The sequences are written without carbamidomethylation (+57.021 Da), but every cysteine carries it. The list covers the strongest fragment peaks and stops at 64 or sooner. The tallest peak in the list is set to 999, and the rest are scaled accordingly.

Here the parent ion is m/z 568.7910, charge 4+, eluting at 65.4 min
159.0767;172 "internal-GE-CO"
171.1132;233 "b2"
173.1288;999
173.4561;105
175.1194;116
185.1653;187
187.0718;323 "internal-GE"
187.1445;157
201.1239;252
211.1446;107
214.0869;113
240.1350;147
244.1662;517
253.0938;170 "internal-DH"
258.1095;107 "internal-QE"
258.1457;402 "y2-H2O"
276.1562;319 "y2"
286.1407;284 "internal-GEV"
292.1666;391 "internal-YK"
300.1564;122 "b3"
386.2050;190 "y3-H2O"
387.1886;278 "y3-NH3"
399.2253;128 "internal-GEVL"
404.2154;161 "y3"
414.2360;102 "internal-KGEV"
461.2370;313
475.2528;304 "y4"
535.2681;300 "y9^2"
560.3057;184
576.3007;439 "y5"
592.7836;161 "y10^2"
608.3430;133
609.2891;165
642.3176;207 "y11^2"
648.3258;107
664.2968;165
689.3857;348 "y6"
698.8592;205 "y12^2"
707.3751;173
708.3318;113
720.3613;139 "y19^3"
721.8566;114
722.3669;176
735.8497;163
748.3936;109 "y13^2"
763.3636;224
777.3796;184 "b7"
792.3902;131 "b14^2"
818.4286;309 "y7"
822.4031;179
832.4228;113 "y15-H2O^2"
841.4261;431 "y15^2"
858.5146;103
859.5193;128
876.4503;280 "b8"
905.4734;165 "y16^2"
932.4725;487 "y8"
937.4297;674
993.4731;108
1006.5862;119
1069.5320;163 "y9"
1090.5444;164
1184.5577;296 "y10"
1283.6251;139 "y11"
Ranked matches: {"LGEYKGEVLVDHNELTAQEK": 0.99}
Mods: none
Theoretical neutral mass: 2271.1383 Da
Mass error: -1.5 ppm
Intensity explained: 57%
Bond coverage: 17 of 19
From protein: AbgT transporter family (ydaH, D5RD76)
Protein positions: 245-264
Observed mass: 2271.135 Da
Order not fixed by the main ion series: G6-E7, E19-K20

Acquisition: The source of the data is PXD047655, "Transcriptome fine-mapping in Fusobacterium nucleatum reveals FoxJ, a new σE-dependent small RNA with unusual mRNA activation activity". The biological source of the sample is Fusobacterium nucleatum subsp. nucleatum ATCC 23726. Sample conditions: strain: ATCC 23726; material: cells; genome: NZ_CP028109.1. The protease used was trypsin. Which instrument and fragmentation? Orbitrap Fusion and HCD.